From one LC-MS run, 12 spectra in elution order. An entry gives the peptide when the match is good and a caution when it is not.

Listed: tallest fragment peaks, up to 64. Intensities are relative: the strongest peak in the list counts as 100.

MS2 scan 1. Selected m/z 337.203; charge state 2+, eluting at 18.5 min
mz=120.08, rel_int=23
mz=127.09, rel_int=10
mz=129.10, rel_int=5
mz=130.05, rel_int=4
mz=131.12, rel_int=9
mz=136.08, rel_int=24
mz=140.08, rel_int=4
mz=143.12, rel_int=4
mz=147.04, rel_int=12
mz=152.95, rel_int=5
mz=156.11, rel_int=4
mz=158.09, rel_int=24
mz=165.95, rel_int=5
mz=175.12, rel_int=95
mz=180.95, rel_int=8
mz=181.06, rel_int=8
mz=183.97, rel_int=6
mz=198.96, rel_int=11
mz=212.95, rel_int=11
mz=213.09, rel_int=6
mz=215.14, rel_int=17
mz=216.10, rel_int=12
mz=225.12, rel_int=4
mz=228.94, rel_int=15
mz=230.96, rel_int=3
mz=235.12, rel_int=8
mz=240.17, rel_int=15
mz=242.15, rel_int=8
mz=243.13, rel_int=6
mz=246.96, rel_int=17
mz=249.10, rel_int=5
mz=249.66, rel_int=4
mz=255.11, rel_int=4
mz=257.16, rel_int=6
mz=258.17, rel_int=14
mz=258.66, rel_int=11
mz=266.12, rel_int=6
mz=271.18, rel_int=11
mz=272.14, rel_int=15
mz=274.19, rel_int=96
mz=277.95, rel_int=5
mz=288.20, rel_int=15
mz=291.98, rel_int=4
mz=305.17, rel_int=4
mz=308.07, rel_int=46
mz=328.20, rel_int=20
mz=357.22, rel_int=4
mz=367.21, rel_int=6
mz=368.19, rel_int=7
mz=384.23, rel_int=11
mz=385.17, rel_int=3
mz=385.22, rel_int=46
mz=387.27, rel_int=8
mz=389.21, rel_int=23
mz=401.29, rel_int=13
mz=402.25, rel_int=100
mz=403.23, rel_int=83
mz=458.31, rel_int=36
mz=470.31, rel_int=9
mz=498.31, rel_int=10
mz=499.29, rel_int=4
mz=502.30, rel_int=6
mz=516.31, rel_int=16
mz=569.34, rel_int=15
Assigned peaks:
| m/z | ion |
|---|---|
| 175.12 | y1 |
| 274.19 | y2 |
| 387.27 | y3 |
| 458.31 | y4 |
| 258.17 | y5^2+ |
| 216.10 | b3 |
| 499.29 | b6 |
| 158.09 | y1-NH3 |
| 257.16 | y2-NH3 |
| 498.31 | y5-NH3 |
| 249.66 | y5-NH3^2+ |
| 569.34 | y6-NH3 |
| 328.20 | prec-H2O^2+ |
| 242.15 | int. GAL |
Peptide matches:
* SAGALVR: 0.65

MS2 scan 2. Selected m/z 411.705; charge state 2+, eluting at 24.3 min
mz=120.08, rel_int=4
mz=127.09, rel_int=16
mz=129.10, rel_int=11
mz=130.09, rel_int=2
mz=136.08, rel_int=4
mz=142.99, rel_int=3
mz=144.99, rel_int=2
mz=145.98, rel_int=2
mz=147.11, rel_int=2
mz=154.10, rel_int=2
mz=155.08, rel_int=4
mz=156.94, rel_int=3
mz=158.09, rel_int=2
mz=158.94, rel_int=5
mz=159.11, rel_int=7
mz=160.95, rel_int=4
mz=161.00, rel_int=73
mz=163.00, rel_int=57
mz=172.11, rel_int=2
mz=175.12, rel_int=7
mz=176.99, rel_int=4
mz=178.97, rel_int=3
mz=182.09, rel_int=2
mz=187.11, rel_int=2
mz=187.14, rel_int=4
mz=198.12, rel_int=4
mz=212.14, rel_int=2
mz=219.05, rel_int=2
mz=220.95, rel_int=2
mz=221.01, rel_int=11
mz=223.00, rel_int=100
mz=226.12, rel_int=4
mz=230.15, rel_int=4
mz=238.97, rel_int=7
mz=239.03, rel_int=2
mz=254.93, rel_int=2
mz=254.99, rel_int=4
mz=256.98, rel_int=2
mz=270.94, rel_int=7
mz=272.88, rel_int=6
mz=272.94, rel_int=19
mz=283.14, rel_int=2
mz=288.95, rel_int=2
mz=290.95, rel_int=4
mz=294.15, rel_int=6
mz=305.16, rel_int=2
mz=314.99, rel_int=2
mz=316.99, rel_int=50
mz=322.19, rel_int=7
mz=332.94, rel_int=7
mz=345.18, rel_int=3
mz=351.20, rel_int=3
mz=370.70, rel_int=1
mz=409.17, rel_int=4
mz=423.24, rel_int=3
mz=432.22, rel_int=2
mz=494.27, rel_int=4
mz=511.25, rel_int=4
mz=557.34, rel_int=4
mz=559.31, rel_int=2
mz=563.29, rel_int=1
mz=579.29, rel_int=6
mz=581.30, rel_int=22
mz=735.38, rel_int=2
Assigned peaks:
| m/z | ion |
|---|---|
| 147.11 | y1 |
| 294.15 | y2 |
| 409.17 | y3 |
| 129.10 | y1-H2O |
| 130.09 | y1-NH3 |
| 230.15 | y2-CH4SO |
| 345.18 | y3-CH4SO |
| 559.31 | y5-CH4SO |
| 182.09 | b2-H2O |
| 283.14 | b3-H2O |
| 511.25 | b5-H2O |
| 172.11 | a2 |
Peptide matches:
* QATIDM[+15.9949]K: 0.35

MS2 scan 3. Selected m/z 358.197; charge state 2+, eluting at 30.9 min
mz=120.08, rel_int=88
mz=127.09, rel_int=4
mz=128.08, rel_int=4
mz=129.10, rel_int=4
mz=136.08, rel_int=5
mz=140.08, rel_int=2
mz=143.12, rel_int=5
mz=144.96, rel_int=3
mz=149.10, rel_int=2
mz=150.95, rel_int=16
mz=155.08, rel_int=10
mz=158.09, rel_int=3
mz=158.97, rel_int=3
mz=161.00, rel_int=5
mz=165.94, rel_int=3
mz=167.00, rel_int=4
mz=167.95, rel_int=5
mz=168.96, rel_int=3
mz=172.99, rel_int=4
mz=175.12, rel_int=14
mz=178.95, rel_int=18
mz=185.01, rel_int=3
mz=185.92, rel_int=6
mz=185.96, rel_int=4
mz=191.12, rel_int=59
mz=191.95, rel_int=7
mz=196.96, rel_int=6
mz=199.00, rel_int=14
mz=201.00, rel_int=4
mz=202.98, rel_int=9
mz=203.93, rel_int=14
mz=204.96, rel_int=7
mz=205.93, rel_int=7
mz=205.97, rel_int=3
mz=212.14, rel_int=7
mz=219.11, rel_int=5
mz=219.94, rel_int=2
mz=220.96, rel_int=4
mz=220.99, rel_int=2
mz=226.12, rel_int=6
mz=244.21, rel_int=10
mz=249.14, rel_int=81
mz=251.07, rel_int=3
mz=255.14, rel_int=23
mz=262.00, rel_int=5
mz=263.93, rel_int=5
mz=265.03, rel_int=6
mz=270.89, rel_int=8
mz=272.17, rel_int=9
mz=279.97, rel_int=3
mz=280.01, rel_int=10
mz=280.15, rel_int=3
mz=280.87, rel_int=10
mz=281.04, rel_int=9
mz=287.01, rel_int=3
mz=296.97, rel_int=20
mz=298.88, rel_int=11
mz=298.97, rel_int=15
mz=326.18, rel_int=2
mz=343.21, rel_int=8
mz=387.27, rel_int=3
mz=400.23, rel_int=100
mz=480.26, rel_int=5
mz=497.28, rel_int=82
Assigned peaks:
| m/z | ion |
|---|---|
| 175.12 | y1 |
| 272.17 | y2 |
| 343.21 | y3 |
| 400.23 | y4 |
| 497.28 | y5 |
| 249.14 | y5^2+ |
| 219.11 | b2 |
| 158.09 | y1-NH3 |
| 255.14 | y2-NH3 |
| 326.18 | y3-NH3 |
| 480.26 | y5-NH3 |
| 191.12 | a2 |
| 127.09 | int. PG-CO |
| 155.08 | int. PG |
| 226.12 | int. PGA |
| 120.08 | immonium F |
Peptide matches:
* AFPGAPR: 0.90
Modified residues: none | Protein match: Ligand-gated channel (GCM10007049_12060, A0A918PTV3)

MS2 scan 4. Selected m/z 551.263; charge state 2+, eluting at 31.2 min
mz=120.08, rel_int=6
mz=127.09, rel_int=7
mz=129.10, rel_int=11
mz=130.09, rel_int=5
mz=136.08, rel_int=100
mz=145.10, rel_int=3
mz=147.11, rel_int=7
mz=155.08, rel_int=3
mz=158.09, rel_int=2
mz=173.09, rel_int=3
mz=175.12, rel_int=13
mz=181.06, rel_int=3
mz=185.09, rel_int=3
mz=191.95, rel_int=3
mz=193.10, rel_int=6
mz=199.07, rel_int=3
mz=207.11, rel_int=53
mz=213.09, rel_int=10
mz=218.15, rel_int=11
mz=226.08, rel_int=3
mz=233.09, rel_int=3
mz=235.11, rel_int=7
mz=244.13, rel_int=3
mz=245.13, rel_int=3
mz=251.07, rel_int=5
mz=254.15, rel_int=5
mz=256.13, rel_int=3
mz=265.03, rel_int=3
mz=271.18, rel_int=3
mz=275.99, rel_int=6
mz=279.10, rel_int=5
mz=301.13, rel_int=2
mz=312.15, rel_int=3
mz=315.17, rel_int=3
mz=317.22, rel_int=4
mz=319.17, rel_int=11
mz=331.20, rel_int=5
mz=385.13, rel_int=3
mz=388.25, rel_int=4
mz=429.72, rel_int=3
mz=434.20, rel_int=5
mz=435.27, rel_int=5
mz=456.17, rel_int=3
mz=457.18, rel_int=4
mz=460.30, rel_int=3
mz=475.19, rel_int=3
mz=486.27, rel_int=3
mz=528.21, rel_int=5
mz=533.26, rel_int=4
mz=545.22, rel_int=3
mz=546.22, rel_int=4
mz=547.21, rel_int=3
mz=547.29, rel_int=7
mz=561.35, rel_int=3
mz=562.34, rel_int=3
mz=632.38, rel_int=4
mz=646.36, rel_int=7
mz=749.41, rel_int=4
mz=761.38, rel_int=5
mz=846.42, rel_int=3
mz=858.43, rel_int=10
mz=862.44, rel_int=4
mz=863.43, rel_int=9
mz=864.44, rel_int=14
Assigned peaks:
| m/z | ion |
|---|---|
| 175.12 | y1 |
| 319.17 | y3 |
| 434.20 | y4 |
| 646.36 | y6 |
| 761.38 | y7 |
| 858.43 | y8 |
| 429.72 | y8^2+ |
| 456.17 | b4 |
| 158.09 | y1-NH3 |
| 315.17 | y6-NH3^2+ |
| 226.08 | b2-H2O |
Peptide matches:
* ENPDVIDGSR: 0.95
Modified residues: none | Protein match: Signal recognition particle protein (ffh, A0A918Q3Y5)

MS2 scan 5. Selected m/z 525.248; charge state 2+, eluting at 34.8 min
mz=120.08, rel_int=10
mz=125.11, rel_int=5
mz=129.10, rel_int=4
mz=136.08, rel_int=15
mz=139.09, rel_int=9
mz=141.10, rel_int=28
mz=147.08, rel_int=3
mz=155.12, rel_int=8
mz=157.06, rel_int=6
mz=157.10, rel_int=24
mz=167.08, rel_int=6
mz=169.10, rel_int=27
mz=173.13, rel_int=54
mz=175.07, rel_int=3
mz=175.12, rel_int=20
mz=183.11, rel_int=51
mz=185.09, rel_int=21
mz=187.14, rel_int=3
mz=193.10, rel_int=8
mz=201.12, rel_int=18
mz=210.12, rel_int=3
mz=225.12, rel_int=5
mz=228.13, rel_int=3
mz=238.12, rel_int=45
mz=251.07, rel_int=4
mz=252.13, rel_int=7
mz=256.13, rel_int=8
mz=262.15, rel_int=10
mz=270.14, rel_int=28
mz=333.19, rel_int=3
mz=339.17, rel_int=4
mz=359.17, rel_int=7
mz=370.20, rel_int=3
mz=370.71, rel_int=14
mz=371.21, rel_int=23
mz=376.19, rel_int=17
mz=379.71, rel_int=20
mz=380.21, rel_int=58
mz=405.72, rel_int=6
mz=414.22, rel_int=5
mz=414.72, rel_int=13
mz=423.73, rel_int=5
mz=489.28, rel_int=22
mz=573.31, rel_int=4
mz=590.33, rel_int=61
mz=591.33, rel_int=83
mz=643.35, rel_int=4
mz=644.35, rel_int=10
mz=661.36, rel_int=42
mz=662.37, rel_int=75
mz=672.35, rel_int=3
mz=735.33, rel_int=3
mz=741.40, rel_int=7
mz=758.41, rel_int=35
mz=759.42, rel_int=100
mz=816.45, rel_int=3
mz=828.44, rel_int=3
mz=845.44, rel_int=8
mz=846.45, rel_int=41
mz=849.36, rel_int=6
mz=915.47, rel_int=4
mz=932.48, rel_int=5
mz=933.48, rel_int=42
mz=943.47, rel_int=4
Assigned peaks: no assignments
Peptide matches: unassigned

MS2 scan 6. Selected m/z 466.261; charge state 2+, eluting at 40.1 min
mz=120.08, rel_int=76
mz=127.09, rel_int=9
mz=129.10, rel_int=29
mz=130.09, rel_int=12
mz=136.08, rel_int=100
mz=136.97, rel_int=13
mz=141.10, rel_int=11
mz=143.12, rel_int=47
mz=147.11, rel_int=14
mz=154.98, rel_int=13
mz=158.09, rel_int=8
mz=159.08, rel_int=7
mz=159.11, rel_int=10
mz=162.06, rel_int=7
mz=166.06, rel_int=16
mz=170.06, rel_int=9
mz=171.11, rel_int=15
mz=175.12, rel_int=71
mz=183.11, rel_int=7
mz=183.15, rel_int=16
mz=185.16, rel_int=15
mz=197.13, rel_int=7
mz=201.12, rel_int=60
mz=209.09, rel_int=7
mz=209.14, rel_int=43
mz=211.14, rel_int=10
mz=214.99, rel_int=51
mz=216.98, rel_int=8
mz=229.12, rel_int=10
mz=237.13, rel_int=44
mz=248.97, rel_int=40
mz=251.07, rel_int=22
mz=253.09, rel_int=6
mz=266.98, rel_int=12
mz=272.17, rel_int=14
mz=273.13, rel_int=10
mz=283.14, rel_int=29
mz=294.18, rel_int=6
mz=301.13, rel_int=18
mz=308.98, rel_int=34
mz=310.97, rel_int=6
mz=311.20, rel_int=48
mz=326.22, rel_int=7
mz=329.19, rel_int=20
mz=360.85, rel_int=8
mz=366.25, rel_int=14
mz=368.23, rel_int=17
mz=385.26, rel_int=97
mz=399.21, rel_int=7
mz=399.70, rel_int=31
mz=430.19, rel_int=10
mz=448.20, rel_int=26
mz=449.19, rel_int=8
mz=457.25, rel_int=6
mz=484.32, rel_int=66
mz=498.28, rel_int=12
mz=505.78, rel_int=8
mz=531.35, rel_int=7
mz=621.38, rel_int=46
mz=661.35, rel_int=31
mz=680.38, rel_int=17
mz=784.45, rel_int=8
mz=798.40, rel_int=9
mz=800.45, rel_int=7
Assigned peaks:
| m/z | ion |
|---|---|
| 175.12 | y1 |
| 385.26 | y3 |
| 484.32 | y4 |
| 621.38 | y5 |
| 311.20 | y5^2+ |
| 784.45 | y6 |
| 448.20 | b3 |
| 158.09 | y1-NH3 |
| 368.23 | y3-NH3 |
| 430.19 | b3-H2O |
| 283.14 | a2 |
| 457.25 | prec-H2O^2+ |
| 183.15 | int. PI-CO |
| 197.13 | int. VP |
| 209.14 | int. HV-CO |
| 211.14 | int. PI |
| 237.13 | int. HV |
| 273.13 | int. YH-CO |
| 301.13 | int. YH |
| 120.08 | immonium F |
| 136.08 | immonium Y |
Peptide matches:
* FYHVPIR: 0.85
Modified residues: none | Protein match: PD-(D/E)XK endonuclease-like domain-containing protein (GCM10007049_35070, A0A918UVN8)

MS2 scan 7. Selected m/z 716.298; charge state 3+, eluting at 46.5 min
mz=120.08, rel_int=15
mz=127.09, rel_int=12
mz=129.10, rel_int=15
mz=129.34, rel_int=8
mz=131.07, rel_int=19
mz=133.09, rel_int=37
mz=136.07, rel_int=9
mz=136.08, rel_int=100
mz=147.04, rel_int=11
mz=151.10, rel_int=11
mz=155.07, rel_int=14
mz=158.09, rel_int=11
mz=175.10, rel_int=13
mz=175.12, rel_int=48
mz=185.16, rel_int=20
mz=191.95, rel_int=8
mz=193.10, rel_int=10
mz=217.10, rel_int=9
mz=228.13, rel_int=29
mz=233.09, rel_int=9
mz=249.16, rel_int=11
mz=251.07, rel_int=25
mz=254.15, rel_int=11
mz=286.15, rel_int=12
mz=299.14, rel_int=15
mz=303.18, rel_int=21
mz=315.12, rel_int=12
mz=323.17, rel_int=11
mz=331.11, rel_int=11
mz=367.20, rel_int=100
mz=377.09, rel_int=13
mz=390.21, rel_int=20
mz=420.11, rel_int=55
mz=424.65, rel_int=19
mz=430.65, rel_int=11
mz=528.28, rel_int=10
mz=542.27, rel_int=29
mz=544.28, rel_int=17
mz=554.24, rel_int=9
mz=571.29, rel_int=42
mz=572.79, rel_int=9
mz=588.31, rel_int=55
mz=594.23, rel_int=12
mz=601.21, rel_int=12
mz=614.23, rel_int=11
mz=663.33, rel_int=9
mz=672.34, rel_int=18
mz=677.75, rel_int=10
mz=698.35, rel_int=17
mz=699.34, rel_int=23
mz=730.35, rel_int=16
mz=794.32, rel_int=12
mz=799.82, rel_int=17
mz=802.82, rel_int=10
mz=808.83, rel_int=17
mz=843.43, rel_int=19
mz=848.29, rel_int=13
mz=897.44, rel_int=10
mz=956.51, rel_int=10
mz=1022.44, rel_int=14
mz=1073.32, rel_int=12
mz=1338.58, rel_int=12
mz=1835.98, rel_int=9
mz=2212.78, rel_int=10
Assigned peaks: no assignments
Peptide matches: unidentified

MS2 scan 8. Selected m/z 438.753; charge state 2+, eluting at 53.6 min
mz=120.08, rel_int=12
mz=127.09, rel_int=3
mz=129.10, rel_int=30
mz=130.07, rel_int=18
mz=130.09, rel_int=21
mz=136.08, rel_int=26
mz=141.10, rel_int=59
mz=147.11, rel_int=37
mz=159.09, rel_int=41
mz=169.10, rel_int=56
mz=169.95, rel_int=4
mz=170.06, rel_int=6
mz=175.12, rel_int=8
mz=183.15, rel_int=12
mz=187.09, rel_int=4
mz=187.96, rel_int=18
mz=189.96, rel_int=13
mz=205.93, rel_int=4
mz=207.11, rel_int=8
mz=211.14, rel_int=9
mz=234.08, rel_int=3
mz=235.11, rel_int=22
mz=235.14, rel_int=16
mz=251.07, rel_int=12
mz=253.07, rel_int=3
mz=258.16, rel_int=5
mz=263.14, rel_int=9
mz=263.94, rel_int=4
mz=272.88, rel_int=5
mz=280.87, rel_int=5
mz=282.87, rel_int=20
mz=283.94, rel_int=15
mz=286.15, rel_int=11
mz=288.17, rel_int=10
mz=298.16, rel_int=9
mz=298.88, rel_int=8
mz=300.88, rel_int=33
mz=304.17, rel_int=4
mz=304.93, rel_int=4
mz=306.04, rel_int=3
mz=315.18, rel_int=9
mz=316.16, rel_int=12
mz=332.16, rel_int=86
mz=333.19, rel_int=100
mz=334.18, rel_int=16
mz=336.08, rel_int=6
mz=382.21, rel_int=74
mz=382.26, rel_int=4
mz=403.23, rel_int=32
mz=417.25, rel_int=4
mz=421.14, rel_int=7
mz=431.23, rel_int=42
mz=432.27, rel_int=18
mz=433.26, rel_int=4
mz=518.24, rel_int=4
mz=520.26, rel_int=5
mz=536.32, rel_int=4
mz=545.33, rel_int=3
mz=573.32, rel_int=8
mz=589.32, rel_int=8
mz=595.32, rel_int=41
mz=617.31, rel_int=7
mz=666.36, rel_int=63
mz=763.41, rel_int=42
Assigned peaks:
| m/z | ion |
|---|---|
| 147.11 | y1 |
| 333.19 | y2 |
| 595.32 | y4 |
| 666.36 | y5 |
| 763.41 | y6 |
| 382.21 | y6^2+ |
| 211.14 | b2 |
| 129.10 | y1-H2O |
| 130.09 | y1-NH3 |
| 315.18 | y2-H2O |
| 316.16 | y2-NH3 |
| 183.15 | a2 |
| 141.10 | int. PA-CO |
| 169.10 | int. PA |
| 207.11 | int. AY-CO |
| 235.11 | int. AY |
| 235.14 | int. YV-CO |
| 258.16 | int. VW-CO |
| 263.14 | int. YV |
| 286.15 | int. VW |
| 332.16 | int. PAY |
| 334.18 | int. AYV |
| 431.23 | int. PAYV |
| 520.26 | int. AYVW |
| 617.31 | int. PAYVW |
| 136.08 | immonium Y |
| 159.09 | immonium W |
Peptide matches:
* IPAYVWK: 0.80

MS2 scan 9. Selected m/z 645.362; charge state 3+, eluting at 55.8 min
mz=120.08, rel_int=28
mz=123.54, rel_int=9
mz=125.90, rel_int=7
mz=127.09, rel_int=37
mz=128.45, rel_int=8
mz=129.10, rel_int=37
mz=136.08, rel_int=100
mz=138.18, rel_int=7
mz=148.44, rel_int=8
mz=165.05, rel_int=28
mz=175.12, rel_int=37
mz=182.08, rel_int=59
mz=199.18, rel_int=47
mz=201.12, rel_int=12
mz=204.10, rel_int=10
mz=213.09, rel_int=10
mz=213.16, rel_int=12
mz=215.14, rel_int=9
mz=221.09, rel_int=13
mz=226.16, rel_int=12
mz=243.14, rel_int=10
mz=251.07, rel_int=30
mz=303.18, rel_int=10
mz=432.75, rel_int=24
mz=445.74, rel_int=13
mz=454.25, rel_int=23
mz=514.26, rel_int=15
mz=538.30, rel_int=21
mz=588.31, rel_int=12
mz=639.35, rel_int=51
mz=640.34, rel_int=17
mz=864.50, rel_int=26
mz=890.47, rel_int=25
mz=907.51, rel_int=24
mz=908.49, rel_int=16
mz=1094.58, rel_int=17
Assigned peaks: no assignments
Peptide matches: no peptide assigned

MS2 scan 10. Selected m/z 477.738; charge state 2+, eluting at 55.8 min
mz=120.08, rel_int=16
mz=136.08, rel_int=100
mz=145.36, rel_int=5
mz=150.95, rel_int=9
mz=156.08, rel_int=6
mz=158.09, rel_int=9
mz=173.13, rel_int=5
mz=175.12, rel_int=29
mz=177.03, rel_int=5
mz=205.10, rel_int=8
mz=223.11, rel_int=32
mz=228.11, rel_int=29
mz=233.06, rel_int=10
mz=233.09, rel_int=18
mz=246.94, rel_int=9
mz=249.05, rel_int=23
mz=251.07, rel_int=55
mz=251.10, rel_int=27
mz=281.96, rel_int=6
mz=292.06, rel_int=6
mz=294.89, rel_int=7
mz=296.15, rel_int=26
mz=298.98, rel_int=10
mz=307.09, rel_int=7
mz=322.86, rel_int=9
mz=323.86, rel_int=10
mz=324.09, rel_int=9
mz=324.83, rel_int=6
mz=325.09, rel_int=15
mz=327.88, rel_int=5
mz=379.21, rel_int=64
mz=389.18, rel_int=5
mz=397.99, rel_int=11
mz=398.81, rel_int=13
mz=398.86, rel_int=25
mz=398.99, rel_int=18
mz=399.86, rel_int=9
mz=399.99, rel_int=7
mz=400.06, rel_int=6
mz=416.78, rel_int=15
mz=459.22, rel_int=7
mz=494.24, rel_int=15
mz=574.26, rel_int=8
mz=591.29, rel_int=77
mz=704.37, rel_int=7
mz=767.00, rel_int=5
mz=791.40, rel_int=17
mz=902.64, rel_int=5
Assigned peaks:
| m/z | ion |
|---|---|
| 175.12 | y1 |
| 379.21 | y3 |
| 494.24 | y4 |
| 591.29 | y5 |
| 296.15 | y5^2+ |
| 704.37 | y6 |
| 791.40 | y7 |
| 251.10 | b2 |
| 158.09 | y1-NH3 |
| 574.26 | y5-NH3 |
| 233.09 | b2-H2O |
| 223.11 | a2 |
| 205.10 | int. GF |
| 120.08 | immonium F |
| 136.08 | immonium Y |
Peptide matches:
* YSLPDGFR: 0.98
Modified residues: none | Protein match: Acyl-CoA reductase (GCM10007049_18070, A0A918PX58)

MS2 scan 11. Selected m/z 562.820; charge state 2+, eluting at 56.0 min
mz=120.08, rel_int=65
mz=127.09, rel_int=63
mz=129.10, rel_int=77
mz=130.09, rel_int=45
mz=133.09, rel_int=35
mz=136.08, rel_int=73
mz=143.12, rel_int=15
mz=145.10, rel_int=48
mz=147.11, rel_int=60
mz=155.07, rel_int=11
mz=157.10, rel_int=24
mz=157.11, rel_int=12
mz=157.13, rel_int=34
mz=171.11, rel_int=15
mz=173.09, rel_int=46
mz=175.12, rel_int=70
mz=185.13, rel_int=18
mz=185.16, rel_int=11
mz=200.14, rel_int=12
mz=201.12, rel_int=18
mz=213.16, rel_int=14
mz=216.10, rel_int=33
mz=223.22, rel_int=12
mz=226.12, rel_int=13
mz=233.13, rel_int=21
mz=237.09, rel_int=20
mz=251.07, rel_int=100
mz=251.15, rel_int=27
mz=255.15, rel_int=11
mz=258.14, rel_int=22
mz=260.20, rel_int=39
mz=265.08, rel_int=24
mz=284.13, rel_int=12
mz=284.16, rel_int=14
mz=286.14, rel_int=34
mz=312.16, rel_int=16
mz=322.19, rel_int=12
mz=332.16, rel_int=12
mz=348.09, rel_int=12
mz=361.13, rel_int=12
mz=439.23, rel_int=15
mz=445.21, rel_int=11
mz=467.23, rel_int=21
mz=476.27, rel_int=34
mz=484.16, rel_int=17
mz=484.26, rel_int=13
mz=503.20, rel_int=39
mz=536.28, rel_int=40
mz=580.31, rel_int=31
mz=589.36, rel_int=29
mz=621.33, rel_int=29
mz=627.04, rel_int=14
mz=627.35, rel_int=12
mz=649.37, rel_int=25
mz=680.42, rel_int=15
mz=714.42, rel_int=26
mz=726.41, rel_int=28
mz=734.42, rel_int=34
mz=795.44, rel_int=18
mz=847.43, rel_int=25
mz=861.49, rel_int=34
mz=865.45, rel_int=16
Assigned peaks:
| m/z | ion |
|---|---|
| 147.11 | y1 |
| 260.20 | y2 |
| 476.27 | y4 |
| 589.36 | y5 |
| 726.41 | y6 |
| 286.14 | b3 |
| 536.28 | b5 |
| 649.37 | b6 |
| 865.45 | b8 |
| 129.10 | y1-H2O |
| 130.09 | y1-NH3 |
| 847.43 | b8-H2O |
| 258.14 | a3 |
| 467.23 | int. HISE |
Peptide matches:
* DGLLHISEIK: 0.90
Modified residues: none

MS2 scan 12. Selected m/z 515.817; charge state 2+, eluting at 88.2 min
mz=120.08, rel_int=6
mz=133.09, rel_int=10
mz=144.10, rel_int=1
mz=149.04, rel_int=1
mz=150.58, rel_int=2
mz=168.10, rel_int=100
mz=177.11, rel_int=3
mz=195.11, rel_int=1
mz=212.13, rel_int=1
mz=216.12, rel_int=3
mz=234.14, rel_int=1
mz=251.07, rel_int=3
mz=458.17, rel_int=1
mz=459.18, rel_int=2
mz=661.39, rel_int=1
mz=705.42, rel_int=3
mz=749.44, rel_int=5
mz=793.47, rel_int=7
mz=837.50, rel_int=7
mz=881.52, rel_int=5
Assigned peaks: no assignments
Peptide matches: no confident match

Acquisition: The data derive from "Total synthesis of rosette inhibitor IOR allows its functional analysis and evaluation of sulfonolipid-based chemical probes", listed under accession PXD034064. Photoaffinity probe (7.5 µM) labelling with UV crosslinking, then click chemistry to biotin-TAMRA. Streptavidin enrichment with on-bead trypsin/Lys-C digestion, or in-gel digestion. Nano-LC on a 50 cm C18 column, DDA on Q Exactive Plus/HF. Proteins were subjected to digestion with trypsin.